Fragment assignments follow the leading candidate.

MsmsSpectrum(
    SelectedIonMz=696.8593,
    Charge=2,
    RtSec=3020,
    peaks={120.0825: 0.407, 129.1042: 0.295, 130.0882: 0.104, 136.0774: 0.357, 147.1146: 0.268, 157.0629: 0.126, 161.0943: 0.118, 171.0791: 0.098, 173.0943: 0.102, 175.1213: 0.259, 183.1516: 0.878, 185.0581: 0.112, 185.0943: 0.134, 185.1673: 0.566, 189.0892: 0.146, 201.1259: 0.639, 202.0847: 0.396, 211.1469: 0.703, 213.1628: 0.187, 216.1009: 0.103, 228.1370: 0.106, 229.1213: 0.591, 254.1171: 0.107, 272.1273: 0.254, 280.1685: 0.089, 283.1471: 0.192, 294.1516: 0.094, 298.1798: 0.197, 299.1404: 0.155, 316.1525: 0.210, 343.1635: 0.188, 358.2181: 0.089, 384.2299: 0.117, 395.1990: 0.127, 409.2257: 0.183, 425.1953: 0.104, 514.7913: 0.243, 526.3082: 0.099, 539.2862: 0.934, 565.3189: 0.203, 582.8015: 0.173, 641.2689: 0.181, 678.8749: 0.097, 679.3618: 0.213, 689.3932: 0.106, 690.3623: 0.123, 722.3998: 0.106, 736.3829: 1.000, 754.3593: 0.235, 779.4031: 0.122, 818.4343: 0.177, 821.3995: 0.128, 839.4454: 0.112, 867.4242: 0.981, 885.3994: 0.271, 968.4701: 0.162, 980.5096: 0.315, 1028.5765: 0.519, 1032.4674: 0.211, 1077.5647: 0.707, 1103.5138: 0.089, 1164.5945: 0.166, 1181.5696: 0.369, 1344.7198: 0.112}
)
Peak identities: 136.08 imm. Y; 175.12 y1; 183.15 internal-PL-CO; 185.09 internal-SP; 201.13 a2; 211.15 internal-PL; 228.14 internal-GVA; 229.12 b2; 280.17 internal-LSP-H2O; 298.18 internal-LSP; 316.15 b3; 395.20 b4-H2O; 409.23 y3; 539.29 y10++; 565.32 y5; 582.80 y11++; 679.36 y6; 736.38 y7; 867.42 y8; 980.51 y9; 1077.56 y10; 1164.59 y11
Match: DLSPLMGNGVAYR (almost certain, 99%)
Modifications: none
Calculated monoisotopic mass: 1391.6867 Da
Share of listed intensity explained: 54%
Bond coverage: 9 of 12
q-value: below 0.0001
Protein: Adenine phosphoribosyltransferase (apt, A0ABM9V232)
Protein positions: 24-36
Taxon: Leuconostoc gasicomitatum
Residues the ladder does not order: D1-L2, G9-V10, A11-Y12

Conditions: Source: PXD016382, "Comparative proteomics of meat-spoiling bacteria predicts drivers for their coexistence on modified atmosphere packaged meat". The sample: material: bacterial cells; medium: meat simulation medium; time: exponential growth phase. Protein cleavage by trypsin. The spectra come from Q Exactive HF-X, and fragmentation was by HCD.